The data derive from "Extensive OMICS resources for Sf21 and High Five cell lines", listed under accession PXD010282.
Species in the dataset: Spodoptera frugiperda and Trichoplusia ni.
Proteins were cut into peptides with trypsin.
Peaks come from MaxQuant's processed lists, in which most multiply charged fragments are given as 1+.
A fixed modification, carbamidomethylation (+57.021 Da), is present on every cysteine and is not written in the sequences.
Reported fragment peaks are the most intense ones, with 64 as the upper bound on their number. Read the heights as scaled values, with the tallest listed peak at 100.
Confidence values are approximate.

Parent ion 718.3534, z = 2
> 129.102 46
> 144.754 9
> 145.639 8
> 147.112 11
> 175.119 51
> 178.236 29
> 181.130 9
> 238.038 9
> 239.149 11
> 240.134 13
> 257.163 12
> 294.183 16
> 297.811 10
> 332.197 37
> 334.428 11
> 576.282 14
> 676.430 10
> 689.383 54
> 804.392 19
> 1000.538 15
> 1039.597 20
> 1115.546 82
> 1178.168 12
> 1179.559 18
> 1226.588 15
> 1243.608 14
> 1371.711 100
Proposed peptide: KQDM[Oxidation]IDLWNTR, 99%
Modifications: oxidation on M4
Formula: C61H98N18O20S
Calculated monoisotopic mass: 1434.6925 Da
Precursor error: -0.2 ppm
Explained intensity: 31%
Backbone bonds with an ion: 5 of 10
Taxon: Trichoplusia ni
Observed mass: 1434.692 Da
Residues whose order the peaks leave open: K1-Q2, D3-I5, W8-T10
What each peak is: y1 175.119; b2-H2O 239.149; b2-NH3 240.134; b2 257.163; y4 576.282; y5 689.383; y6 804.392; y9 1179.559; y10-CH4SO 1243.608